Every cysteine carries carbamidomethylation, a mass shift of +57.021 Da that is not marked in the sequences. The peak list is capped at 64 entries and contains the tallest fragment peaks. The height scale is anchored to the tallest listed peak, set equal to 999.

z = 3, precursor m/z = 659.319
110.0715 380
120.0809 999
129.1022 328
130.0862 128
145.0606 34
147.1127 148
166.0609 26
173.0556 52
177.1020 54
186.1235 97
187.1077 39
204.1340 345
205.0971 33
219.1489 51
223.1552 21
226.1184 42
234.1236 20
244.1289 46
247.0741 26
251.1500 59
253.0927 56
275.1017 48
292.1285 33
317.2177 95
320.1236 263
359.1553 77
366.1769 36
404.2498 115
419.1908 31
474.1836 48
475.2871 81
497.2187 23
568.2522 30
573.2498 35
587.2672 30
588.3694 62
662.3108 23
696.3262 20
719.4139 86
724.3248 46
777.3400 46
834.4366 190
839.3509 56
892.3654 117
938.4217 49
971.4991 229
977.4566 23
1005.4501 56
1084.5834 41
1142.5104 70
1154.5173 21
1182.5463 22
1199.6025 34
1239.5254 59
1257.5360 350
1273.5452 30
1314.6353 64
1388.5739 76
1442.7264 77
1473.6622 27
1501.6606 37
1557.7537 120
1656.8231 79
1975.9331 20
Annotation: [(147.1127, "y1 +K"), (204.1340, "y2 +G"), (317.2177, "y3 +L"), (404.2498, "y4 +S"), (475.2871, "y5 +A"), (588.3694, "y6 +L"), (719.4139, "y7 +M"), (834.4366, "y8 +D"), (971.4991, "y9 +H"), (1084.5834, "y10 +L"), (1199.6025, "y11 +D"), (1314.6353, "y12 +D"), (1442.7264, "y13 +K"), (1557.7537, "y14 +D"), (1656.8231, "y15 +V"), (173.0556, "b2 +DG"), (320.1236, "b3 +F"), (419.1908, "b4 +V"), (662.3108, "b6 +DK"), (777.3400, "b7 +D"), (892.3654, "b8 +D"), (1005.4501, "b9 +L"), (1142.5104, "b10 +H"), (1257.5360, "b11 +D"), (1388.5739, "b12 +M"), (1501.6606, "b13 +L"), (129.1022, "y1-H2O"), (130.0862, "y1-NH3"), (186.1235, "y2-H2O"), (187.1077, "y2-NH3"), (1239.5254, "b11-H2O"), (145.0606, "a2"), (292.1285, "a3"), (977.4566, "a9"), (1473.6622, "a13"), (1975.9331, "precursor"), (177.1020, "internal GF-CO"), (205.0971, "internal GF"), (223.1552, "internal LH-CO"), (244.1289, "internal DK"), (247.0741, "internal DM"), (251.1500, "internal LH"), (253.0927, "internal HD"), (359.1553, "internal DKD"), (366.1769, "internal DLH"), (474.1836, "internal DKDD"), (497.2187, "internal LHDM"), (110.0715, "immonium H"), (120.0809, "immonium F")]
Proposed peptides: {"DGFVDKDDLHDMLASLGK": "99%"}
Calculated monoisotopic mass: 1974.9357 Da
Explained intensity: 91%
Protein's organism: Spodoptera frugiperda

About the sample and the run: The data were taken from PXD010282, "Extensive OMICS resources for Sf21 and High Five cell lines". The study covers Spodoptera frugiperda and Trichoplusia ni. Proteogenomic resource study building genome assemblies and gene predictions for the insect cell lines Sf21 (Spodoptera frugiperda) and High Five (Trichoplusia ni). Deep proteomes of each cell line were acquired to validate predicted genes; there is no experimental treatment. The sample: strain: Sf21; material: cells; extract: tryptic peptides, high pH reversed-phase prefractionated; method: MaxQuant Andromeda peak list, HCD FTMS. Cleaved with trypsin. Fragment m/z values are singly charged equivalents where a charge could be assigned, and as recorded otherwise.